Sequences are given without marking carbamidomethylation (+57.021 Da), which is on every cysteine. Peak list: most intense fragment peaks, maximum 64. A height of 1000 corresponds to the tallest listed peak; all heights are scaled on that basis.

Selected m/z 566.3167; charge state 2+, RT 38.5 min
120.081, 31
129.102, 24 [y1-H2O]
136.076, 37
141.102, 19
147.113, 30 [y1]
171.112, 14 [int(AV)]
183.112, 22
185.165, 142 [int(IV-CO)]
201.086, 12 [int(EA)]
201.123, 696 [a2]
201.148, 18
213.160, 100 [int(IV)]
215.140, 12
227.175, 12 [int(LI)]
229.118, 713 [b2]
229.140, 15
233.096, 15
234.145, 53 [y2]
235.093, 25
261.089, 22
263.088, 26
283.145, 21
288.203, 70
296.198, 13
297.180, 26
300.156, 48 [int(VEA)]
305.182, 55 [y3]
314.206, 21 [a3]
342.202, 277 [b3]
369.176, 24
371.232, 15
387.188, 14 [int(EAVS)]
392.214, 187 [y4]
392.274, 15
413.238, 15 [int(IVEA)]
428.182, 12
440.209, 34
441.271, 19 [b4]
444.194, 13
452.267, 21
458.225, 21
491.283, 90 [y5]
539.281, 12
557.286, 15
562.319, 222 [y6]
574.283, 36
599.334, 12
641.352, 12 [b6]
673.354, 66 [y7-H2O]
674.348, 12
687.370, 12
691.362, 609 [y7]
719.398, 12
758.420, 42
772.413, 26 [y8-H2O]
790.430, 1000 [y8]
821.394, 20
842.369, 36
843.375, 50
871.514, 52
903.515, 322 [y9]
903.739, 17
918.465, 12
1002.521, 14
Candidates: {"DLIVEAVSASK": "99%"}
Error: +0.5 ppm
Matched intensity: 84%
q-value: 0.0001
Order not shown by the fragments: D1-L2

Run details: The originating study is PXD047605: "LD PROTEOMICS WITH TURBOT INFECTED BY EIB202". The sample was prepared from Scophthalmus maximus. Experimental condition: material: liver lipid droplets; time: 48 hours post-injection; treatment: PBS injection (control). Proteins were cut into peptides with trypsin. Mass spectrometer: Q Exactive HF. Fragmentation method: HCD.